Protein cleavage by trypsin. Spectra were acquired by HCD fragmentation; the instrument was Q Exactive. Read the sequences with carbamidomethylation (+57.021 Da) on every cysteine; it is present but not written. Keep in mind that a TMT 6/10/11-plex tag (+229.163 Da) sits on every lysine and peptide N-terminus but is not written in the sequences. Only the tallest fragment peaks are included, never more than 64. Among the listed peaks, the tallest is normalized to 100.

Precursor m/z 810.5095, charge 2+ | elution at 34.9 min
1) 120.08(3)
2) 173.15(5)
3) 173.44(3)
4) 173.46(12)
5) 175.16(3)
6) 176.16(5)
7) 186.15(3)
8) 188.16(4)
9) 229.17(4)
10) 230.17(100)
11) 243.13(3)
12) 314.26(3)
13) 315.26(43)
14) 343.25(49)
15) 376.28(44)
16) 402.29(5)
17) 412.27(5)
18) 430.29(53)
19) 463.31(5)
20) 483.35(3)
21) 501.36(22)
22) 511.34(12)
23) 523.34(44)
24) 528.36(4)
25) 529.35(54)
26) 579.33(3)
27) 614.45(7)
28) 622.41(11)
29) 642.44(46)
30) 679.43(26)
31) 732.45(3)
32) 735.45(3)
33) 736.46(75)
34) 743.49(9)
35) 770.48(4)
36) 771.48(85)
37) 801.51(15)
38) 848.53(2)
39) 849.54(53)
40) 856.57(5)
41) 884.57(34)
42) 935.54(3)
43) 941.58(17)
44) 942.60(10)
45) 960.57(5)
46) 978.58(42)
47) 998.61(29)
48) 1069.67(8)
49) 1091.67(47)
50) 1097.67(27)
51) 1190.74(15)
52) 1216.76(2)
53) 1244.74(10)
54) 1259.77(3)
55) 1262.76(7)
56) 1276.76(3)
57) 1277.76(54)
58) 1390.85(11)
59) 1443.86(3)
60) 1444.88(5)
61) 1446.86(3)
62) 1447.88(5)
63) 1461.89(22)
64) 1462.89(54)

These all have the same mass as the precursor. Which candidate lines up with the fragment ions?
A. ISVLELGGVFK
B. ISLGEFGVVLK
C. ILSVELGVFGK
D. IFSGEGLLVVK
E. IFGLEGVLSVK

Final answer: A, ISVLELGGVFK.

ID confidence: very high
Assigned peaks:
ion	m/z
y1	376.28
y2	523.34
y3	622.41
y4	679.43
y5	736.46
y6	849.54
y7	978.58
y8	1091.67
y9	1190.74
y10	1277.76
b1	343.25
b2	430.29
b3	529.35
b4	642.44
b5	771.48
b6	884.57
b7	941.58
b8	998.61
b9	1097.67
b10	1244.74
y7-H2O	960.57
b2-H2O	412.27
b3-H2O	511.34
a1	315.26
a2	402.29
a3	501.36
a4	614.45
a5	743.49
a6	856.57
parent-H2O(2+)	801.51
int(LE)	243.13
Imm-F	120.08
cleaved tag	230.17